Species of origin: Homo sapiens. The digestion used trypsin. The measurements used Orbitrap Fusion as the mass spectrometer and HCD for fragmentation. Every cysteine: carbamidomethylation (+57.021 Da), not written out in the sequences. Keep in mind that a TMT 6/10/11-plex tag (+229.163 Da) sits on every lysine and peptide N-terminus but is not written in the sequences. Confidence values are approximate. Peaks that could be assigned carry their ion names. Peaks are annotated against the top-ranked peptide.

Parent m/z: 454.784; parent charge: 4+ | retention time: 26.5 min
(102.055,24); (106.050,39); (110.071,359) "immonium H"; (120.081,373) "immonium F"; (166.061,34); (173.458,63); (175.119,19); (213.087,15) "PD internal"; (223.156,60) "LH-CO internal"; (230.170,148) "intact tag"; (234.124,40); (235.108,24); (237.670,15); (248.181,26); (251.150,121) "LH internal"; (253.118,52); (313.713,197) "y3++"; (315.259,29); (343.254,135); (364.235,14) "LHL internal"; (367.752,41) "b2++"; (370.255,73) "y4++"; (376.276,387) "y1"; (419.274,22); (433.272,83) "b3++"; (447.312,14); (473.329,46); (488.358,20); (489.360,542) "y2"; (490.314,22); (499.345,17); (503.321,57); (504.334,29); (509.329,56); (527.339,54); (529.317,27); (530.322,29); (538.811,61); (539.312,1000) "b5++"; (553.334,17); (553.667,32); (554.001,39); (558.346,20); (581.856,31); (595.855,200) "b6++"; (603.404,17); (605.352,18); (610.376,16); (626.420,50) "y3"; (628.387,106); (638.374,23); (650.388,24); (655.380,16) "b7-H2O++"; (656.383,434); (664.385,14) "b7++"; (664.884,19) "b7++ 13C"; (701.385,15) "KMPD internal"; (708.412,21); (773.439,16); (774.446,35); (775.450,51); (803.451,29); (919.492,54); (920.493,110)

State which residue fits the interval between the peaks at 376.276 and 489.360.
The spacing comes out at 113.084. That corresponds to leucine or isoleucine (L/I), residue mass 113.084.

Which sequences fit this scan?
#1 FKMPDLHLK 0.99

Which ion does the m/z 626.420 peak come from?
That peak, m/z 626.420, is y3: the last 3 residues (HLK), charge 1+.

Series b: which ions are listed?
b2, b3, b5, b6 and b7.